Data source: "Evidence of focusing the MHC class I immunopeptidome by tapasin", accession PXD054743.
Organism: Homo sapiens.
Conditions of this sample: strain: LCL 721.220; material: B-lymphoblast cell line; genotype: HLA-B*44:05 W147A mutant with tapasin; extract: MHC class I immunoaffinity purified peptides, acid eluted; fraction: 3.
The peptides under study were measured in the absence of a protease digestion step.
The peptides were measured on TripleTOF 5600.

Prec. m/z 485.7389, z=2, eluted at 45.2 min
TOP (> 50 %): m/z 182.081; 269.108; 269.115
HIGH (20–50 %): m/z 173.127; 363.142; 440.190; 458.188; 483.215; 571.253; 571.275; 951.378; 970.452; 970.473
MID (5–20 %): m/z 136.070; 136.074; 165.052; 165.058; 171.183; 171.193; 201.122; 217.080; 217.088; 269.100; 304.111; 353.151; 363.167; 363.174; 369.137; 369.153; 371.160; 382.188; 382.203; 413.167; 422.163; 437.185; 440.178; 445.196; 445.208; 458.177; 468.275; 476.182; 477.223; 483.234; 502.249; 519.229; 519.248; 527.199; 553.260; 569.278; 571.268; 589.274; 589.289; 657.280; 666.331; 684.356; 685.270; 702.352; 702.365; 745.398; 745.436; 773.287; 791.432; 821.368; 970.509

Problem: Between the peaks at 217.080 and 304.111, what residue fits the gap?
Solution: A gap of 87.031 fits serine (S), residue mass 87.032.

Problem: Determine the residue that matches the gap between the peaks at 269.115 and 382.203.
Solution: Gap: 113.088 | Match: leucine or isoleucine (L/I) | Residue mass: 113.084

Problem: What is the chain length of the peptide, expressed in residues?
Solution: The peptide is 9 residues long.

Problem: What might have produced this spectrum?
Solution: SESTAIISY - 0.85 or STEALSLSY - 0.15

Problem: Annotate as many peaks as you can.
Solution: immonium Y at 136.074 | y1 at 182.081 | b2 at 217.080 | y2 at 269.115 | b3 at 304.111 | y3 at 382.203 | b5-H2O at 458.188 | b5 at 476.182 | p-NH3^2 at 477.223 | b6-H2O at 571.275 | b6 at 589.289 | b7-H2O at 684.356 | b7 at 702.365 | p at 970.473

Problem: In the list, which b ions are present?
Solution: b2, b3, b5, b6 and b7.